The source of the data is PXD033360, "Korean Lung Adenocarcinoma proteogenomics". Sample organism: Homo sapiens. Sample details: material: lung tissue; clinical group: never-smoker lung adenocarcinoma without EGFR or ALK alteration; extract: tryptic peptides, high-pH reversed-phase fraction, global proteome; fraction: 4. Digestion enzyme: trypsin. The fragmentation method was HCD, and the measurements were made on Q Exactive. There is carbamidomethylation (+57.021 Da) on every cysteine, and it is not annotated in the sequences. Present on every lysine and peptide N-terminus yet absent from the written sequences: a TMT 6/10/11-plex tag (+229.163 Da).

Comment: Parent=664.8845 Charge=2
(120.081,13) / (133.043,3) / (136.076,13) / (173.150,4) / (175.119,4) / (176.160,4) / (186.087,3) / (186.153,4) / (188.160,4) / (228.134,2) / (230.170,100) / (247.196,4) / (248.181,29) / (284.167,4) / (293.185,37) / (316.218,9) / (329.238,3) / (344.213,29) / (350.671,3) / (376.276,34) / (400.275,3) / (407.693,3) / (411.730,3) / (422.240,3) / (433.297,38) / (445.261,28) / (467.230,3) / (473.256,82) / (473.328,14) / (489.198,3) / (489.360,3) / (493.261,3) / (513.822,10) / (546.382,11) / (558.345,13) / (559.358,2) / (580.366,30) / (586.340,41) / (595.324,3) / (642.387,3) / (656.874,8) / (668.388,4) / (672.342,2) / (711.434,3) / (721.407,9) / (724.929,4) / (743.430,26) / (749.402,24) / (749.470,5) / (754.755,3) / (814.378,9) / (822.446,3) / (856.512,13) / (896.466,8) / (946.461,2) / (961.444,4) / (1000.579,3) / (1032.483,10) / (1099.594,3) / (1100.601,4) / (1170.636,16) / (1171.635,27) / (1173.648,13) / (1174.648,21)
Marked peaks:
immonium F	120.081
immonium Y	136.076
whole tag	230.170
a1	316.218
b1	344.213
y1	376.276
y2	433.297
a2	445.261
b2	473.256
a3	558.345
y3	580.366
b3	586.340
a4	721.407
y4	743.430
b4	749.402
y5	856.512
b5	896.466
Best match: NEIYFGK - 99%
Molecular formula: C57[13C]8H99N11[15N]2O16
Calculated monoisotopic mass: 1327.7542 Da
Explained intensity: 61%
Backbone bonds with an ion: 6 of 6
Source protein: F-actin-capping protein subunit beta (CAPZB, P47756)
Observed mass: 1327.754 Da
Specificity: one end was not made by the enzyme
Residues the ladder does not order: none